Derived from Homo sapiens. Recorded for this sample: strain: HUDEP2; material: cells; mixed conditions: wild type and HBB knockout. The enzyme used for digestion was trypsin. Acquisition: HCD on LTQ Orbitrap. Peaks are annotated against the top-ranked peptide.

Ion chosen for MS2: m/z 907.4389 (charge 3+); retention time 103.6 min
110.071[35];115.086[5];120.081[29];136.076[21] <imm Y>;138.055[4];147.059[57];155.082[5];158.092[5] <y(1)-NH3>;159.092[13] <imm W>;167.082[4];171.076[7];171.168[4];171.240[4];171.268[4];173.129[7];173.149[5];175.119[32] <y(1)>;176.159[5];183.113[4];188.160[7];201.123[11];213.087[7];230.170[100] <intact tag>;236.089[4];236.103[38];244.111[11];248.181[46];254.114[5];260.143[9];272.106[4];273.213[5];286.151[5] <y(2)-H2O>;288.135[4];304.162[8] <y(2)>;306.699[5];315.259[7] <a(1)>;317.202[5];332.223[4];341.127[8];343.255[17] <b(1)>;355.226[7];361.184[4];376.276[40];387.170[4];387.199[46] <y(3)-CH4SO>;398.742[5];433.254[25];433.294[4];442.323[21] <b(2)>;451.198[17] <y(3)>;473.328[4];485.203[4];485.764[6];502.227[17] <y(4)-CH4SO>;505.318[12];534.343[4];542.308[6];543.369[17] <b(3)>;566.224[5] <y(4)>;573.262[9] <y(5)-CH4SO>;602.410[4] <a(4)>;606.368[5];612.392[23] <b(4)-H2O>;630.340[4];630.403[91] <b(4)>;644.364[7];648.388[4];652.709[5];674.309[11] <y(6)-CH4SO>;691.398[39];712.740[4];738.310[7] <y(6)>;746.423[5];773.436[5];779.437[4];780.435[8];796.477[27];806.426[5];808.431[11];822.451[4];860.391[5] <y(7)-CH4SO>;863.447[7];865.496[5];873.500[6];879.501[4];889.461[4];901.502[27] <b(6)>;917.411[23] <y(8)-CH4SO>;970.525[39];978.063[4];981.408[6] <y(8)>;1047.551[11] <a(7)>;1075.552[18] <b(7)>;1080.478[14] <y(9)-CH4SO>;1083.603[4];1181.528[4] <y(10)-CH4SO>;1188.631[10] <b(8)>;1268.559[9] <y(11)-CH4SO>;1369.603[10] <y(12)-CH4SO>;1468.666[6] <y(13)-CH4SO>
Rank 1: [+229.1629]-LVTSPC[+71.0371]C[+71.0371]IVTSTYGWTAN[+0.9840]M[+15.9949]ER
Probability correct: 0.90
Other contenders: n/a
Source protein: Heat shock protein HSP 90-alpha (HSP90AA1, P07900)
Residues: 592-612
Taxon: Homo sapiens
Measured neutral mass: 2719.295 Da